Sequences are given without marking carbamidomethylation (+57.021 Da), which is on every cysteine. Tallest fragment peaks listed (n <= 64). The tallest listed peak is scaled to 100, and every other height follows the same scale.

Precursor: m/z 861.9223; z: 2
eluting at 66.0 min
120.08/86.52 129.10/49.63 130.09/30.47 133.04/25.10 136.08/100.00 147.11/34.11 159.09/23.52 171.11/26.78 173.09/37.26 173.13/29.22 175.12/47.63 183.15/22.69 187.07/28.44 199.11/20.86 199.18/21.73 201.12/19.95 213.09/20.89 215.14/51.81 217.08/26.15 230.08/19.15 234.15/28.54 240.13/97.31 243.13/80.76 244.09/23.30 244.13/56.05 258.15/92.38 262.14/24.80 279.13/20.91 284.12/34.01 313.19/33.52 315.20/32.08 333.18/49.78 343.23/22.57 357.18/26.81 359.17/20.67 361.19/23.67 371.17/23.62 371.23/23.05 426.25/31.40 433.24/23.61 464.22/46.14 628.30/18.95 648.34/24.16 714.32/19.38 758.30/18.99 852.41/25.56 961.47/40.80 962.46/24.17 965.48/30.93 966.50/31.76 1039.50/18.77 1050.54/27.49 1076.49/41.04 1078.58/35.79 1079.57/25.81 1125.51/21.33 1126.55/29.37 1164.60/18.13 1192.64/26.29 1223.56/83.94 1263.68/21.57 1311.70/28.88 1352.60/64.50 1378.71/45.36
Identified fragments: y1 at 147.11, y2 at 262.14, y3 at 333.18, y4 at 464.22, y6 at 648.34, y9 at 961.47, y10 at 1076.49, y11 at 1223.56, y12 at 1352.60, b3 at 258.15, b4 at 371.23, y1-H2O at 129.10, y1-NH3 at 130.09, y2-H2O at 244.13, b3-H2O at 240.13, a4 at 343.23, PDA internal at 284.12, imm. F at 120.08
Assignment: GSILEFDTPDALMADK 99%
Modifications: none | Theoretical neutral mass: 1721.8182 Da | Share of listed intensity explained: 40% | Bond coverage: 10 of 15 | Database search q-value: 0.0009 | Residues the ladder does not order: G1-I3, T8-D10, A11-L12

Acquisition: Digestion protease: trypsin. Which fragmentation method? HCD.